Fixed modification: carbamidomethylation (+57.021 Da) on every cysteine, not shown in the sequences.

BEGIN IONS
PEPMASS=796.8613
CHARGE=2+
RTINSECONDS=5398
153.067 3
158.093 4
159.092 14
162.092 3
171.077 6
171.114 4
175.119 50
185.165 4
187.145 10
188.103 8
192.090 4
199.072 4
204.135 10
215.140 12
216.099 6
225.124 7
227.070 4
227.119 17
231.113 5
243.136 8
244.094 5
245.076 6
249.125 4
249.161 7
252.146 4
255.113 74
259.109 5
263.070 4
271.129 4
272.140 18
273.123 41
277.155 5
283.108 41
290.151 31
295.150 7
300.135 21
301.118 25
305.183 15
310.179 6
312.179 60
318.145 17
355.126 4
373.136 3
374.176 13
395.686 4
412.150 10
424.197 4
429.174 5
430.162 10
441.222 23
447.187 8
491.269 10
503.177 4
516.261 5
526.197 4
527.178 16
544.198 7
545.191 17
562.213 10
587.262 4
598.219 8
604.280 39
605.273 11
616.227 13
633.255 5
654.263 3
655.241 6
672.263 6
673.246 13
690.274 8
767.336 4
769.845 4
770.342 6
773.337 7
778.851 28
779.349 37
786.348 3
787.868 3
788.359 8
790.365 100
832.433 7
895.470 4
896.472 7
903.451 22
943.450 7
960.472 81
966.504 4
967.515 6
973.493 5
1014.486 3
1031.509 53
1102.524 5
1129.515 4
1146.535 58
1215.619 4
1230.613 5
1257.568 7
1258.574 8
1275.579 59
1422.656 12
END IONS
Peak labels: 175.12 is y1 +R, 312.18 is y2 +H, 441.22 is y3 +E, 604.28 is y4 +Y, 790.37 is y5 +W, 903.45 is y6 +I, 960.47 is y7 +G, 1031.51 is y8 +A, 516.26 is y8++, 1146.54 is y9 +D, 1275.58 is y10 +E, 1422.66 is y11 +F, 171.08 is b1 +[Acetyl]-Q, 318.15 is b2 +F, 447.19 is b3 +E, 562.21 is b4 +D, 633.26 is b5 +A, 690.27 is b6 +G, 158.09 is y1-NH3, 295.15 is y2-NH3, 424.20 is y3-NH3, 587.26 is y4-NH3, 773.34 is y5-NH3, 943.45 is y7-NH3, 1014.49 is y8-NH3, 1129.52 is y9-NH3, 1257.57 is y10-H2O, 300.14 is b2-H2O, 301.12 is b2-NH3, 429.17 is b3-H2O, 430.16 is b3-NH3, 545.19 is b4-NH3, 616.23 is b5-NH3, 672.26 is b6-H2O, 673.25 is b6-NH3, 290.15 is a2, 171.11 is int. GI, 244.09 is int. DAG, 245.08 is int. ED, 373.14 is int. EDAG, 159.09 is imm W, 1258.57 is y10-H2O iso1
Candidate: [Acetyl]-QFEDAGIWYEHR
Probability correct: 45%
Precursor neutral mass: 1591.708 Da

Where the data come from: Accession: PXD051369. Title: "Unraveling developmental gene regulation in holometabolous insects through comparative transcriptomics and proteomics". This sample is of Bombyx mori origin. Recorded for this sample: material: whole animal; time: pupa, day 3 post-pupation; stage: pupa. Digestion protease: trypsin. Data were collected with HCD fragmentation on Orbitrap Exploris 480.